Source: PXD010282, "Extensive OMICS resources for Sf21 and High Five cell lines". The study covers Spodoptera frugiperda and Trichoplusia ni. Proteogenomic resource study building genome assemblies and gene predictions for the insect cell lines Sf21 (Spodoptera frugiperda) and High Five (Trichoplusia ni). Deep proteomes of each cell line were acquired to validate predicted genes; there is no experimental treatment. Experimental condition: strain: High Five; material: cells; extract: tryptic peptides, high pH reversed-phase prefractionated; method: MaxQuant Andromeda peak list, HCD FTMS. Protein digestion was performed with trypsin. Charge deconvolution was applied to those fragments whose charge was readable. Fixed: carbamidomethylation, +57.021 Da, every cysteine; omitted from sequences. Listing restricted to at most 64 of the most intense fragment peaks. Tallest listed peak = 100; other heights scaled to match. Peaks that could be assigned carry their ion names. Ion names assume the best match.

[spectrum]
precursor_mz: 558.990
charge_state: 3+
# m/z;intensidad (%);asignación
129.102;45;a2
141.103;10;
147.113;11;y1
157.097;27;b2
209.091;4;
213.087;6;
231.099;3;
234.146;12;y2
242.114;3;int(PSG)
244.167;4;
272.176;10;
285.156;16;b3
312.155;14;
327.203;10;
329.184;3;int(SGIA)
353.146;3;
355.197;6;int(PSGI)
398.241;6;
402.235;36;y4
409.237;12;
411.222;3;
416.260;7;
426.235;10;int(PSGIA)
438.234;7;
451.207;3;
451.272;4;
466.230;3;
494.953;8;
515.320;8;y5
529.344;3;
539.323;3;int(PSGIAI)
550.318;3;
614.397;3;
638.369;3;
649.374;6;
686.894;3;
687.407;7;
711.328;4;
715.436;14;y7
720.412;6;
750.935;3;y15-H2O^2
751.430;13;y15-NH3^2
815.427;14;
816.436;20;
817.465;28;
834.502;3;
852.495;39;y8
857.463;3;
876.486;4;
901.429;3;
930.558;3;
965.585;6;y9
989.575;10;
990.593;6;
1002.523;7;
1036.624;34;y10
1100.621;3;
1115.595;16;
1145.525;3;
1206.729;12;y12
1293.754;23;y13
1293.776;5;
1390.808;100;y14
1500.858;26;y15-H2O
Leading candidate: GVQPSGIAIHTVLPASK
Certainty: confident
PTMs: none
Monoisotopic mass: 1673.9465 Da
Cleavages seen: 12 of 16
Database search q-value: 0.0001
Protein match: Methyltransferase NSUN6 isoform X1 (LOC113498851, A0A7E5W2R4)
Protein positions: 155-171
Taxon: Trichoplusia ni
Precursor neutral mass: 1673.948 Da